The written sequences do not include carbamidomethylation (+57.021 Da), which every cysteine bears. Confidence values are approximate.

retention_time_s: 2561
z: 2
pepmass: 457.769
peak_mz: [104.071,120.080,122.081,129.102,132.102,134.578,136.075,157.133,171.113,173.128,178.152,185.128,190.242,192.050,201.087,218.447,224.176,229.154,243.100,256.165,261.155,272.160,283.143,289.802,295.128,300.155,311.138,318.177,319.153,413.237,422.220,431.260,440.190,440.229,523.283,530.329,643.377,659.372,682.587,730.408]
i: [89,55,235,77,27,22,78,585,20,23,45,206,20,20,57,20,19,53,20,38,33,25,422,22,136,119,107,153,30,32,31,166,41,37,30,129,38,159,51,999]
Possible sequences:
#1 AIAEVIGNK [0.99]
Mods: none | Chemical formula: C40H71N11O13 | Calculated mass: 913.5233 Da | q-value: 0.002 | Protein match: REST corepressor 2 (RCOR2, Q8IZ40) | Protein positions: 353-361 | Observed mass: 913.523 Da | Order not shown by the fragments: A1-I2, N8-K9
Fragment annotation: 129.102: y1-H2O; 157.133: a2; 171.113: IG internal; 185.128: b2; 201.087: AE internal; 256.165: b3; 261.155: y2; 300.155: AEV internal; 318.177: y3; 413.237: IAEV internal; 431.260: y4; 530.329: y5; 659.372: y6; 730.408: y7

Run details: Taxon: Homo sapiens. Sample conditions: strain: Jurkat; material: cells; health: T-cell acute lymphoblastic leukemia; treatment: lysis with Triton X-100; dose: 0.113% (w/v); detergent concentration: high relative to critical micelle concentration; extract: HLA class I immunoprecipitation (W6/32); fraction: pooled even fractions. The peptides were measured without protease digestion. The mass spectrometer used for acquisition was Orbitrap Fusion Lumos.